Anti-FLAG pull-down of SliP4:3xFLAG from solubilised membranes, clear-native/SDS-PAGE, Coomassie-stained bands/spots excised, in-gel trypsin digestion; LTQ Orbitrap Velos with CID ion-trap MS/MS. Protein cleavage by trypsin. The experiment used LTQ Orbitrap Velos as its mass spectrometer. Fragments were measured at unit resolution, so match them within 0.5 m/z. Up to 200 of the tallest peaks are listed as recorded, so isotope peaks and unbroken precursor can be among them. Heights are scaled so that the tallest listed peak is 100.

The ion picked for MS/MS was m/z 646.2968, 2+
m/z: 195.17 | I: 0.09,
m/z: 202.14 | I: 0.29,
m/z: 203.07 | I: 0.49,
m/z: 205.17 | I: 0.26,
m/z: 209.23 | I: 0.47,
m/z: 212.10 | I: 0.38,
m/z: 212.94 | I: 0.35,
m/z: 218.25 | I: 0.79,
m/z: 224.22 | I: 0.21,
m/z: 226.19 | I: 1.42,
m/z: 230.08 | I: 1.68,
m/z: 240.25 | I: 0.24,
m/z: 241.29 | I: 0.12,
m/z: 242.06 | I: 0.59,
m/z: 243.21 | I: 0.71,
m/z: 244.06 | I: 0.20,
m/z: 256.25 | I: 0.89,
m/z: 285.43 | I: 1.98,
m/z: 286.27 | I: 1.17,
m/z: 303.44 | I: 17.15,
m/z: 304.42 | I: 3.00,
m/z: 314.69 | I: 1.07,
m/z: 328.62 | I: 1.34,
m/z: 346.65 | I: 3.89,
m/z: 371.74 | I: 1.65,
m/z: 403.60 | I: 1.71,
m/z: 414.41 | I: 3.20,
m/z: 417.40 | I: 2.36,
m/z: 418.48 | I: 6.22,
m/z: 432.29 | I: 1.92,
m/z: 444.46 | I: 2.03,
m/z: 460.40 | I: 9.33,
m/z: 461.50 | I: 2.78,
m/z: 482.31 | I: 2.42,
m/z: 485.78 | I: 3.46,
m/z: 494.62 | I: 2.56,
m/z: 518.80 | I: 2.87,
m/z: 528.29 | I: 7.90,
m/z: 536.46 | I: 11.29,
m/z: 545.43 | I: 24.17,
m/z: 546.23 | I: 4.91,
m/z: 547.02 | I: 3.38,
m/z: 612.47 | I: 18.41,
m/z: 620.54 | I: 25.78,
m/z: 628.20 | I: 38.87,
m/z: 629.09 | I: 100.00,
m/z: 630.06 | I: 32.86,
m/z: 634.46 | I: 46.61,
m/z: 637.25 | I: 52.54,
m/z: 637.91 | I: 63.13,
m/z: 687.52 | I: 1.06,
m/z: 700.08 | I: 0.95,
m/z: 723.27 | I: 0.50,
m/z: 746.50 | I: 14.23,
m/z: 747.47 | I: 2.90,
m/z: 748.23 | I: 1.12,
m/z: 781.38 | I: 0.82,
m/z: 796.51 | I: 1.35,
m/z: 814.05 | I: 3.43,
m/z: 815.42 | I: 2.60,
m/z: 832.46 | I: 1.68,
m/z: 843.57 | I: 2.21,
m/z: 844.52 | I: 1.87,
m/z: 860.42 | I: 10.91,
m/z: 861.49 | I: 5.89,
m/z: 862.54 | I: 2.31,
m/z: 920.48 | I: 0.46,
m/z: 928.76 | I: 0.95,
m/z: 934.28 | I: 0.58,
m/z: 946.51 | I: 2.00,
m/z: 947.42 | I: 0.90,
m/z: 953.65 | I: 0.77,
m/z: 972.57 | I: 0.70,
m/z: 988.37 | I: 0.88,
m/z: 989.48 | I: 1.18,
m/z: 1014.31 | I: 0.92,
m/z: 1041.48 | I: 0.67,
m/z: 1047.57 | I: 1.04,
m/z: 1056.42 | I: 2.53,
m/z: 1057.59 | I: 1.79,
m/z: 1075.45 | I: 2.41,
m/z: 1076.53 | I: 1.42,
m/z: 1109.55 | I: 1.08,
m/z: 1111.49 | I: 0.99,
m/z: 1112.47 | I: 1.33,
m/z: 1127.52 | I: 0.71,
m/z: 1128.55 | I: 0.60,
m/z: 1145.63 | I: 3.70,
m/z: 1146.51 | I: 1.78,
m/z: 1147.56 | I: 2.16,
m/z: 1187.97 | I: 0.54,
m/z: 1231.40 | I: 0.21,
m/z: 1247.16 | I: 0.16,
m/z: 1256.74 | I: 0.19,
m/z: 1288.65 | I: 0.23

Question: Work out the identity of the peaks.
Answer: b4-18 at 414.41, y4 at 460.40, y4 13C at 461.50, b5-18 at 528.29, y10-18^2 at 536.46, y10^2 at 545.43, parent-18^2 at 637.25, y7 at 746.50, y7 13C at 747.47, b8-17 at 815.42, y8-17 at 843.57, y8 at 860.42, y8 13C at 861.49, b10-18 at 1056.42, b11 at 1145.63, b11 13C at 1146.51

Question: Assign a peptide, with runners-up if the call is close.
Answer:
#1 SDTQNTGQNQAK (prob. 99%)

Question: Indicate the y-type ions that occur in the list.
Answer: y4, y7, y8 and y10.